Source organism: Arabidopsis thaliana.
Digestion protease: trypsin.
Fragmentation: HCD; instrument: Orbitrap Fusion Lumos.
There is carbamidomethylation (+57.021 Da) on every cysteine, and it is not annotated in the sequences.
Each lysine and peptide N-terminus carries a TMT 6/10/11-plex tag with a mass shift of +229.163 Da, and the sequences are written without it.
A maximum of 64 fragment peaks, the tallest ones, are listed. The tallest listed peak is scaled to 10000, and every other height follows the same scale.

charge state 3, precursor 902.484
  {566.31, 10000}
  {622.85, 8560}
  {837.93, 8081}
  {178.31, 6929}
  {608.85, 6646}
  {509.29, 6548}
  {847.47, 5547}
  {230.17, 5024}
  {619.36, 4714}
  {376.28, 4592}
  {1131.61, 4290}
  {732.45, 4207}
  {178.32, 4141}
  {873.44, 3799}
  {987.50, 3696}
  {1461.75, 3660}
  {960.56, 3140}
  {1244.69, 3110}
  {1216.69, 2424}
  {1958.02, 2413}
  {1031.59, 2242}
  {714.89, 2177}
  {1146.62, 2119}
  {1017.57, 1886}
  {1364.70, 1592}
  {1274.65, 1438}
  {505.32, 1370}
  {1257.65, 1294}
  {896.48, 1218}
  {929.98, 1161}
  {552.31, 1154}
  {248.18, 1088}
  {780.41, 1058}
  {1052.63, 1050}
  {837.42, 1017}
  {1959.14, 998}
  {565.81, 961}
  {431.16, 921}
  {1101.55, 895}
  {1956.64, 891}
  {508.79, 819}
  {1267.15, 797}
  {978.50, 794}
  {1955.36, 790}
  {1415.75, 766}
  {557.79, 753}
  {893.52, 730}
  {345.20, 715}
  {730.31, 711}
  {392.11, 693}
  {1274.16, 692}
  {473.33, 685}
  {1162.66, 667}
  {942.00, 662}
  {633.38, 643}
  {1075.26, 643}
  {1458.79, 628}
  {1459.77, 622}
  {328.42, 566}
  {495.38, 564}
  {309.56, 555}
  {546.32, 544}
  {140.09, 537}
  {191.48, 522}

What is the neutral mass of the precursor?
The expression (m/z − 1.00728) × 3 evaluates to 2704.430 Da.

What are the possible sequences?
GKEEDNLPSMDALDINEK
Confidence in the match: almost certain

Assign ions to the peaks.
mz,ion
376.28,y1
505.32,y2
619.36,y3
732.45,y4
847.47,y5
960.56,y6
1031.59,y7
1146.62,y8
1364.70,y10
1461.75,y11
1017.57,b5
509.29,b5++
1131.61,b6
566.31,b6++
1244.69,b7
622.85,b7++
714.89,b9++
780.41,b10++
837.93,b11++
873.44,b12++
929.98,b13++
987.50,b14++
557.79,b6-NH3++
978.50,b14-H2O++
1216.69,a7
896.48,precursor-H2O+++
431.16,int PSMD
230.17,whole tag

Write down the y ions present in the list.
y1, y2, y3, y4, y5, y6, y7, y8, y10 and y11.

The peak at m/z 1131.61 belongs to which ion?
The signal at m/z 1131.61 corresponds to b6, namely the first 6 residues (GKEEDN), charge 1+.